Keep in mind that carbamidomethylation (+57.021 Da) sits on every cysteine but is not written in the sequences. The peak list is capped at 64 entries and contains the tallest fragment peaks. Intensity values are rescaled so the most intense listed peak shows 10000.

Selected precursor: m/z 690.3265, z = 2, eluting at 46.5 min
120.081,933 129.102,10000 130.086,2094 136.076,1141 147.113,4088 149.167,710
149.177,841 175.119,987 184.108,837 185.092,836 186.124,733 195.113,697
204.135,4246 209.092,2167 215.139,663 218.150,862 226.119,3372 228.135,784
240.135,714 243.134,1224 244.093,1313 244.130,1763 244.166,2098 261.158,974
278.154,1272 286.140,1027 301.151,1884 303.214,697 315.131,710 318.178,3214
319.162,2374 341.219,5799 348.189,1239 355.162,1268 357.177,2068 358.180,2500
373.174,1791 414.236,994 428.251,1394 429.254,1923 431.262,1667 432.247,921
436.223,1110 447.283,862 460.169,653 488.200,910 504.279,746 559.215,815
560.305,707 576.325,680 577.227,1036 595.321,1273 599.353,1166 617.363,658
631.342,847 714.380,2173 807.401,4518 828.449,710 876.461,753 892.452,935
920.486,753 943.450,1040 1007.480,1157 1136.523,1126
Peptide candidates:
1) DKEDFNAEINGK: 99%
Intensity explained: 46%
Cleavages seen: 9 of 11
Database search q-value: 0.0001
Protein match: ATP--cob(I)alamin adenosyltransferase (HMPREF0397_1337, D5RDQ2)
Order not shown by the fragments: D1-K2, F5-N6
Explained peaks: [(120.081, "Imm-F"), (129.102, "y1-H2O"), (130.086, "y1-NH3"), (147.113, "y1"), (186.124, "y2-H2O"), (204.135, "y2"), (226.119, "b2-H2O"), (244.130, "b2"), (301.151, "y3-NH3"), (315.131, "internal-NAE"), (318.178, "y3"), (355.162, "b3-H2O"), (357.177, "internal-EIN"), (373.174, "b3"), (414.236, "y4-NH3"), (431.262, "y4"), (488.200, "b4"), (560.305, "y5"), (631.342, "y6"), (892.452, "y8"), (1007.480, "y9"), (1136.523, "y10")]

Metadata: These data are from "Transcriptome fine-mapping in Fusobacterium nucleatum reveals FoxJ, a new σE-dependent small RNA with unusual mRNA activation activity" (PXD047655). In terms of species, the sample is from Fusobacterium nucleatum subsp. nucleatum ATCC 23726. Sample details: strain: ATCC 23726; material: cells; genome: NZ_CP028109.1. Digestion: trypsin. The measurements used Orbitrap Fusion as the mass spectrometer and HCD for fragmentation.